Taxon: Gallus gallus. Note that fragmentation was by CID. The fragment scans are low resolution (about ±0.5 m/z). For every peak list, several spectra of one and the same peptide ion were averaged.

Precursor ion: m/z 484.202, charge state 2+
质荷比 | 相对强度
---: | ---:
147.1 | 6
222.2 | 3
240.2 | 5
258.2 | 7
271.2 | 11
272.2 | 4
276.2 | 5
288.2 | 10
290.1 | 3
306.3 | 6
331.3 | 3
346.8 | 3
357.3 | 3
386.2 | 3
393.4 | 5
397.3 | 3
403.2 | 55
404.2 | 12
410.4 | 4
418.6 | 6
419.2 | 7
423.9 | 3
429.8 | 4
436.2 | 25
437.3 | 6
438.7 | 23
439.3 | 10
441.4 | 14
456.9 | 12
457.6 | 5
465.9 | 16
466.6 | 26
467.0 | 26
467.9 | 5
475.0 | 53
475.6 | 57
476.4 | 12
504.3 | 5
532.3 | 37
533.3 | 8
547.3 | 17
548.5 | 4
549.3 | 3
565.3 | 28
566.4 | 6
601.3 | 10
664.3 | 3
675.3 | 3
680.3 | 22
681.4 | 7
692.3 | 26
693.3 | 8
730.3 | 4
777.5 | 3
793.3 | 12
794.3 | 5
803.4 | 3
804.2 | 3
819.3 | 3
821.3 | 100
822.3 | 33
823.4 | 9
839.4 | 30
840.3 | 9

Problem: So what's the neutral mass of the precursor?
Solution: (m/z − 1.00728) × 2 = 966.389 Da.

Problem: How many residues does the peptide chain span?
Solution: Its length is 7 residues.

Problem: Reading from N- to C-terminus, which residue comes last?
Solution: It is lysine (K).

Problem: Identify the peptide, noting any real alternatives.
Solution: MRDEC[Carbamidomethyl]EK
Confidence: 0.99
Also possible: none

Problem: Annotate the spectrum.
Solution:
821.3	b6
475.6	precursor-H2O 2+
403.2	b3
532.3	b4
822.3	b6 isotope
565.3	y4
692.3	b5
436.2	y3
680.3	y5
547.3	y4-H2O
793.3	a6
404.2	b3 isotope
271.2	b2-NH3
288.2	b2
693.3	b5 isotope
533.3	b4 isotope
258.2	y2-H2O
681.4	y5 isotope
437.3	y3 isotope
147.1	y1
566.4	y4 isotope
504.3	a4
276.2	y2
386.2	b3-NH3
664.3	a5
819.3	y6-NH3
803.4	b6-H2O
675.3	b5-NH3

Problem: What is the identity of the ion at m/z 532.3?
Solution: That's b4 at m/z 532.3, in other words the first 4 residues (MRDE), charge 1+.

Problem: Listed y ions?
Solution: y1, y2, y3, y4 and y5.

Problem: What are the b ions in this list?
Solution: b2, b3, b4, b5 and b6.